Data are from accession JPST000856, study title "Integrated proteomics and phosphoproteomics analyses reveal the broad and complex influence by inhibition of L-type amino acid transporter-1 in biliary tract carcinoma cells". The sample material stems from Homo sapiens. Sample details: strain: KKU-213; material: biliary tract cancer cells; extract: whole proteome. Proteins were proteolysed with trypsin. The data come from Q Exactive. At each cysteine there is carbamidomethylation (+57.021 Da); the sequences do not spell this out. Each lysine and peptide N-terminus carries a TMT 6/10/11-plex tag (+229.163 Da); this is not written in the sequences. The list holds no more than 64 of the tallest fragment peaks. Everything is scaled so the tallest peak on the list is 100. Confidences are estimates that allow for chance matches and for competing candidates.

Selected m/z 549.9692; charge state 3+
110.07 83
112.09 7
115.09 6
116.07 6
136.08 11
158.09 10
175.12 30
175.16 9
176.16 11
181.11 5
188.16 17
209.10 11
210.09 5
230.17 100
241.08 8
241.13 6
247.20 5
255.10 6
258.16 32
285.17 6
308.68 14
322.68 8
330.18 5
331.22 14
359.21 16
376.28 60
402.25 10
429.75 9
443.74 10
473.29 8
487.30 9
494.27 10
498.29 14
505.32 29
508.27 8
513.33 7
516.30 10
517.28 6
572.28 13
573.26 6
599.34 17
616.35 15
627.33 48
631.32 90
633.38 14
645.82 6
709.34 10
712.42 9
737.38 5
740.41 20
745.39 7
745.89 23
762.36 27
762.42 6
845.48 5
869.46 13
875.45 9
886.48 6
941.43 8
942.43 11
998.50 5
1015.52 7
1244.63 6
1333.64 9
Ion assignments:
imm R-NH3: 112.09
intact tag: 230.17
b3^2: 322.68
a1: 331.22
b1: 359.21
y1: 376.28
b5^2: 443.74
y2-H2O: 487.30
y6-NH3^2: 494.27
b2-NH3: 498.29
y2: 505.32
b6^2: 508.27
y3-NH3: 616.35
b3-NH3: 627.33
y3: 633.38
b4-NH3: 740.41
y4-NH3: 745.39
y4: 762.42
b5-NH3: 869.46
b5: 886.48
b6-NH3: 998.50
b6: 1015.52
Ranked matches:
#1 ERELEEQEK | high
PTMs: only the fixed ones | Calculated monoisotopic mass: 1646.8881 Da | Mass error: -1.4 ppm | Backbone bonds with an ion: 6 of 8 | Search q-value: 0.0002 | Protein match: Ubiquitin carboxyl-terminal hydrolase 47 (USP47, Q96K76) | Location: 589-597 | Precursor neutral mass: 1646.886 Da | Stretches of unproven order: R2-E3, L4-E5